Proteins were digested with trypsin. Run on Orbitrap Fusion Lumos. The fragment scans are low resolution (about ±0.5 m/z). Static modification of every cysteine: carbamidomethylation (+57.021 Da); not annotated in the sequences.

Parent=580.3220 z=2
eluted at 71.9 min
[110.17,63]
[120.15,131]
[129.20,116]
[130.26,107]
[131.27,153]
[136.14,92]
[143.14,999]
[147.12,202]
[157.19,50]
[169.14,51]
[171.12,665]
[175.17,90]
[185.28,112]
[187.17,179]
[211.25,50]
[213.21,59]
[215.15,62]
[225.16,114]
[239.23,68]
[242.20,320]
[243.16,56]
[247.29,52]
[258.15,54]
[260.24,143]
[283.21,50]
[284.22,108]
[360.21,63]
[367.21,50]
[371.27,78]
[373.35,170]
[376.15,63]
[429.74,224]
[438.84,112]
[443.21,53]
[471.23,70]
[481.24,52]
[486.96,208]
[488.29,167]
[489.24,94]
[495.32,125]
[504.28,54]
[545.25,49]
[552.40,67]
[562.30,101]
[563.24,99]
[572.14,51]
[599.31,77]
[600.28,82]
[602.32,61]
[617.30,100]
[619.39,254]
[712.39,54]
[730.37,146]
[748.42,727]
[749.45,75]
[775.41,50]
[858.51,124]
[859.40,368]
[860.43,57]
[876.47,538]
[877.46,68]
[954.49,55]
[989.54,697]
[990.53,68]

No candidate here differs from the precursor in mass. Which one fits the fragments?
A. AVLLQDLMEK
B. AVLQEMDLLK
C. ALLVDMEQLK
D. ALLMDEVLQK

(B)
Tally of matched b and y ions: 8 for A, 13 for B, 5 for C and 6 for D.

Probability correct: 0.99
Peaks accounted for:
129.20  y1-H2O
143.14  a2
147.12  y1
171.12  b2
242.20  y2-H2O
260.24  y2
284.22  b3
373.35  y3
429.74  y7-H2O²⁺
438.84  y7²⁺
471.23  y4-NH3
488.29  y4
495.32  y8²⁺
602.32  y5-NH3
619.39  y5
730.37  y6-H2O
748.42  y6
749.45  y6+i
858.51  y7-H2O
859.40  y7-NH3
860.43  y7-NH3+i
876.47  y7
877.46  y7+i
989.54  y8
990.53  y8+i